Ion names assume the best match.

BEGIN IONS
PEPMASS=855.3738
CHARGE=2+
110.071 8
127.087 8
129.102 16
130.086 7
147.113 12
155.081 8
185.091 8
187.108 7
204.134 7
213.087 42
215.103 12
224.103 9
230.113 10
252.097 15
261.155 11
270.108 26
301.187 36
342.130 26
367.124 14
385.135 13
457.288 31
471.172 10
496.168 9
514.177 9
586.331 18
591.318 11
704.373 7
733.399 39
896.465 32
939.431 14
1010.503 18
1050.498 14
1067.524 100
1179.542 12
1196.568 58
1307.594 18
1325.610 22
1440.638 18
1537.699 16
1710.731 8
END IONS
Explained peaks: 147.113 -> y1 +K | 204.134 -> y2 +G | 301.187 -> y3 +P | 457.288 -> y4 +R | 586.331 -> y5 +E | 733.399 -> y6 +F | 896.465 -> y7 +Y | 1010.503 -> y8 +N | 1067.524 -> y9 +G | 1196.568 -> y10 +E | 1325.610 -> y11 +E | 1440.638 -> y12 +D | 1537.699 -> y13 +P | 270.108 -> b3 +DGP | 385.135 -> b4 +D | 514.177 -> b5 +E | 129.102 -> y1-18 | 130.086 -> y1-17 | 187.108 -> y2-17 | 1050.498 -> y9-17 | 1179.542 -> y10-17 | 1307.594 -> y11-18 | 252.097 -> b3-18 | 367.124 -> b4-18 | 496.168 -> b5-18 | 127.087 -> int(GP-28) | 155.081 -> int(GP) | 185.091 -> int(PD-28) | 213.087 -> int(PD) | 342.130 -> int(PDE) | 471.172 -> int(PDEE)
Peptide call: DGPDEEGNYFERPGK (99%)
Formula: C73H104N20O28 | Calculated mass: 1708.7329 Da | Precursor error: +0.1 ppm | Bond coverage: 13 of 14 | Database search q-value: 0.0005 | Protein: Cytochrome c1, heme protein, mitochondrial (LOC126910667, A0A2H1WKT8) | Observed mass: 1708.733 Da | Order not shown by the fragments: D1-G2

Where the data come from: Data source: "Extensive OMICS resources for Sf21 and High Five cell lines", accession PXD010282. Organisms in this study: Spodoptera frugiperda and Trichoplusia ni. The sample: strain: Sf21; material: cells; extract: tryptic peptides, high pH reversed-phase prefractionated; method: MaxQuant Andromeda peak list, HCD FTMS. Digested with trypsin. The software merged each recognised isotope cluster into one peak at charge 1.